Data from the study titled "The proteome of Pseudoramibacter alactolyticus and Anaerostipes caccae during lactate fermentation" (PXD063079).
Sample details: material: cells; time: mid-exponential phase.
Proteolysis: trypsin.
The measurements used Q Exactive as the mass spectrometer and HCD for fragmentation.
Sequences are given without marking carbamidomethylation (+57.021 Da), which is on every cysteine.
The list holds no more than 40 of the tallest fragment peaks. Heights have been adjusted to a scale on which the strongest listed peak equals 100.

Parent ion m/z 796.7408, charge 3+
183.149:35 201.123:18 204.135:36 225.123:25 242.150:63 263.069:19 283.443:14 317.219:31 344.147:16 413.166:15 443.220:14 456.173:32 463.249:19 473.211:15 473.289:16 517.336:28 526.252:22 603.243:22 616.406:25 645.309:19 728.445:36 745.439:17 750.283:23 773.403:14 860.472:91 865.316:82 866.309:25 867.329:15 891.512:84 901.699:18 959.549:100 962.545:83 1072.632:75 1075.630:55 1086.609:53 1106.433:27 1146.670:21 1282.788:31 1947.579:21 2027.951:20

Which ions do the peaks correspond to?
959.549 [y_9]; 860.472 [y_8]; 1072.632 [y_10]; 242.150 [b_2]; 204.135 [y_2]; 456.173 [PEND internal]; 317.219 [y_3]; 517.336 [y_5]; 1106.433 [b_9]; 616.406 [y_6]; 225.123 [b_2-NH3]; 603.243 [PENDF internal]; 745.439 [y_7]; 344.147 [VDE internal]; 473.211 [M(ox)DPI internal]

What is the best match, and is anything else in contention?
LQPENDFM(ox)DPIIVDEVSILGK [0.99]

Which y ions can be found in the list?
y2, y3, y5, y6, y7, y8, y9 and y10.

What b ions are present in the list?
b2 and b9.

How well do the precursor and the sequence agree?
That is an error of +3.2 ppm, since the calculated m/z is 796.7383.

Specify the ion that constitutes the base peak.
m/z 959.549 = y_9; the last 9 residues (VDEVSILGK), charge 1+.